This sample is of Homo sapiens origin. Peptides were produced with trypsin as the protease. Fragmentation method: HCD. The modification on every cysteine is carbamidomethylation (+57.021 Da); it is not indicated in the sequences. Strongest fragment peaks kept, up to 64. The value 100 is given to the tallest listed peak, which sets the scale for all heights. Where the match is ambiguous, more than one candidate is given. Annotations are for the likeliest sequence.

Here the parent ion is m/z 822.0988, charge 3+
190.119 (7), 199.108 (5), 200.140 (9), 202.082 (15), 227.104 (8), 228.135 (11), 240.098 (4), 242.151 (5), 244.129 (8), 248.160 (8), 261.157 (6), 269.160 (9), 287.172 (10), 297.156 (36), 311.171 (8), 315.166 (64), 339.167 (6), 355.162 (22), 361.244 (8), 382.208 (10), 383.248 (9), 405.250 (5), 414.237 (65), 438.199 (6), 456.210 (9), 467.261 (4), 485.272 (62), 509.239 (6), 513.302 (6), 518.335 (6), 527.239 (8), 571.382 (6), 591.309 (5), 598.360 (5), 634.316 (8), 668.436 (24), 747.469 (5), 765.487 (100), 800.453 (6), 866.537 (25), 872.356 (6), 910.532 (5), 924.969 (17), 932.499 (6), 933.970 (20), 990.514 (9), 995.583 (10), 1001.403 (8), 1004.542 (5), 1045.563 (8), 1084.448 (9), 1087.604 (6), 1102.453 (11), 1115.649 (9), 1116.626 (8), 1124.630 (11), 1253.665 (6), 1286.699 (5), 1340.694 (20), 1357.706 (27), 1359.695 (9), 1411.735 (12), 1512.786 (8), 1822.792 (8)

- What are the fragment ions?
  248.160: y2 +TK; 361.244: y3 +L; 571.382: y5 +PL; 668.436: y6 +P; 765.487: y7 +P; 383.248: y7++; 866.537: y8 +T; 995.583: y9 +E; 1124.630: y10 +E; 1253.665: y11 +E; 1411.735: y13 +AS; 1512.786: y14 +T; 933.970: y17++ +PEQ; 990.514: y18++ +L; 202.082: b2 +(carb)-AS; 315.166: b3 +L; 414.237: b4 +V; 485.272: b5 +A; 598.360: b6 +L; 747.469: y7-H2O; 924.969: y17-H2O++; 297.156: b3-H2O; 467.261: b5-H2O; 287.172: a3; 199.108: internal TP; 227.104: internal PE; 355.162: internal PEQ; 405.250: internal PPPL; 456.210: internal PEQT; 518.335: internal PPPLL

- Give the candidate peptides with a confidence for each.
  (carb)-ASLVALPEQTASEEETPPPLLTK - 99%

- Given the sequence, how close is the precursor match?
  Calculated m/z 822.0988 implies an error of 0.0 ppm.

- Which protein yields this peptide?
  Apoptotic chromatin condensation inducer in the nucleus (ACIN1, Q9UKV3), residues 399 to 421.

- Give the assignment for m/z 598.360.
  The identity of the m/z 598.360 peak is b6: the first 6 residues (ASLVAL), charge 1+.